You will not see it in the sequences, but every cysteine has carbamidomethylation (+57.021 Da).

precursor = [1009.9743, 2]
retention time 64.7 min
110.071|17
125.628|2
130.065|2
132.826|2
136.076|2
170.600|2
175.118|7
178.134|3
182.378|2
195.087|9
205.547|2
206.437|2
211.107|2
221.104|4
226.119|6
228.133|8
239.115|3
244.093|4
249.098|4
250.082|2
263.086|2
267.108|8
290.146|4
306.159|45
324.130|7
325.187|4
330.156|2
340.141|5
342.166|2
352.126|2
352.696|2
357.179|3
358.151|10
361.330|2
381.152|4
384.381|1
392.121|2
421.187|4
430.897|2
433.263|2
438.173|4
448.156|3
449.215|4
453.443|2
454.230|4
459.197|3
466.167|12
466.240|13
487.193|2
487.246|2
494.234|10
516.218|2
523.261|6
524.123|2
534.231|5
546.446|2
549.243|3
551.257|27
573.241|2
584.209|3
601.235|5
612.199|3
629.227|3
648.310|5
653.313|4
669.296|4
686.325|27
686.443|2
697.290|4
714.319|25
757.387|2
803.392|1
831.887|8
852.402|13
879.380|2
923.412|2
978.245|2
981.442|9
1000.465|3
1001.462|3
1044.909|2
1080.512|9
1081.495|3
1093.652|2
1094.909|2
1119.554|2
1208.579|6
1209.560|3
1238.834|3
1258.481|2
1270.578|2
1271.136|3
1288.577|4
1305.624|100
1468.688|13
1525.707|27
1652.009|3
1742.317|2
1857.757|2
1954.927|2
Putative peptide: LNEHGYPQVEGFVQDMR
Estimated confidence: very strong, 99%
Runners-up: none
Modifications: none | Mass error: +1.2 ppm | Matched intensity: 76% | Cleavages seen: 14 of 16 | Measured neutral mass: 2017.934 Da | Residues whose order the peaks leave open: L1-N2, G11-F12
Annotation: {"1305.624": "y(11)", "306.159": "y(2)", "686.325": "b(12)++", "1525.707": "y(13)", "551.257": "b(5)", "714.319": "b(6)", "110.071": "Imm-H", "852.402": "y(7)", "1468.688": "y(12)", "466.240": "a(4)", "494.234": "b(4)", "358.151": "int. HGY", "981.442": "y(8)", "195.087": "int. HG", "1080.512": "y(9)", "831.887": "y(14)++", "267.108": "int. EH", "228.133": "b(2)", "324.130": "int. EHG", "175.118": "y(1)", "1208.579": "y(10)", "523.261": "a(5)", "226.119": "int. PQ", "534.231": "b(5)-NH3", "648.310": "y(5)", "381.152": "int. NEH", "244.093": "int. NE", "697.290": "b(6)-NH3", "438.173": "int. NEHG", "454.230": "int. PQVE", "653.313": "y(11)++", "325.187": "int. PQV", "421.187": "y(3)", "249.098": "int. EH-H2O", "549.243": "y(4)", "357.179": "b(3)", "239.115": "int. EH-CO", "1001.462": "parent-NH3++", "487.193": "int. EHGY", "211.107": "b(2)-NH3", "136.076": "Imm-Y"}

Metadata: Sample organism: Homo sapiens. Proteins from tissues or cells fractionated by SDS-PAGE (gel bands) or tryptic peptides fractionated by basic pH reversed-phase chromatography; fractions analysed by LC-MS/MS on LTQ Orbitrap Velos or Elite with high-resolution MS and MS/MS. Peptides were generated by digestion with trypsin. Which fragmentation method? HCD.